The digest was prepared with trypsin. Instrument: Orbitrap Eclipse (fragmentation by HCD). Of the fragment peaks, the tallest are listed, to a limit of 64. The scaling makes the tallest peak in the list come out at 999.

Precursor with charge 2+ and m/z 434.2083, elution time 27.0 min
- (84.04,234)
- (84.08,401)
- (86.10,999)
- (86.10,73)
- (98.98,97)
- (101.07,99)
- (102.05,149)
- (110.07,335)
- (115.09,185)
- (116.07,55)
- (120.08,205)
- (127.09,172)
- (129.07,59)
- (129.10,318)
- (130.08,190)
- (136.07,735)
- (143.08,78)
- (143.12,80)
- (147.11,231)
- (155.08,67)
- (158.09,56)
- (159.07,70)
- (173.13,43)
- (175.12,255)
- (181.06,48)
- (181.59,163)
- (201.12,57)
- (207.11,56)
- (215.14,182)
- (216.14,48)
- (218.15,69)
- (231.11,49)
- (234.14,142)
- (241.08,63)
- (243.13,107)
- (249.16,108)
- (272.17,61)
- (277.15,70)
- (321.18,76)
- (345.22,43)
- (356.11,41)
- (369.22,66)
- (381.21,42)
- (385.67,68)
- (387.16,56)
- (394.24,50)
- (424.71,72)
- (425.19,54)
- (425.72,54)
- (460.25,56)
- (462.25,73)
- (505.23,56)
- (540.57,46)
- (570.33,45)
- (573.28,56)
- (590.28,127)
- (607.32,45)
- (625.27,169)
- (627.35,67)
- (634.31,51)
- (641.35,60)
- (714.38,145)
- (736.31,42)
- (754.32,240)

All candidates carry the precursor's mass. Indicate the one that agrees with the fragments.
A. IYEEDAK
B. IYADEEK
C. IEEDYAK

The answer is C.

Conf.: 98%
Fragment ions: [(147.11, "y1"), (218.15, "y2"), (381.21, "y3"), (625.27, "y5"), (754.32, "y6"), (243.13, "b2"), (129.10, "y1-H2O"), (130.08, "y1-NH3"), (201.12, "y2-NH3"), (736.31, "y6-H2O"), (215.14, "a2"), (84.04, "imm E-H2O"), (84.08, "imm K-NH3"), (86.10, "imm L/I"), (102.05, "imm E"), (136.07, "imm Y")]